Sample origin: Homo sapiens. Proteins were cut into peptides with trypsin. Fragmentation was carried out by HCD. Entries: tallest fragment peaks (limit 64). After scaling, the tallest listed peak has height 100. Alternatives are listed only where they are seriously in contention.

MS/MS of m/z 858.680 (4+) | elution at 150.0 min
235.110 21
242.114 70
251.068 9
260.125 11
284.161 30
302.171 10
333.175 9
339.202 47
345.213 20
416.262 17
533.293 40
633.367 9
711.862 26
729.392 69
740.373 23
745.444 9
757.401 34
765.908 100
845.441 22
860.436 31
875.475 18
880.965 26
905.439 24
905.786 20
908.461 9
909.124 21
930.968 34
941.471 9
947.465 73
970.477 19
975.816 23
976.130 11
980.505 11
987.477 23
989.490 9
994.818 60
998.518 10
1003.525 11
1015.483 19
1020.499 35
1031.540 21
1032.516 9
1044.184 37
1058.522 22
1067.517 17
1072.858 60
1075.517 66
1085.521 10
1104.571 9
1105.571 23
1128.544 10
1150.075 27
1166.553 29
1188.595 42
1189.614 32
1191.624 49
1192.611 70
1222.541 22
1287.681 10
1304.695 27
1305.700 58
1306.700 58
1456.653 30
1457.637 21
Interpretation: TLSFGSDLNYATREDAPIGPHLQSMPSEQIR at M+1 - fairly high
Elemental formula: C148H232N42O50S
Backbone bonds with an ion: 15 of 30
Source protein: Eukaryotic translation initiation factor 3 subunit A (EIF3A, Q14152)
Species: Homo sapiens
Precursor neutral mass: 3430.691 Da (M+1 peak)
Interpreted peaks: y3 at 416.262, y6 at 729.392, y7 at 860.436, y8 at 947.465, y9 at 1075.517, y10 at 1188.595, y12++ at 711.862, y13++ at 740.373, y15++ at 845.441, y16++ at 880.965, y24+++ at 908.461, y26+++ at 975.816, y27+++ at 994.818, y29+++ at 1072.858, b3 at 302.171, b3-H2O at 284.161, internal-APIG at 339.202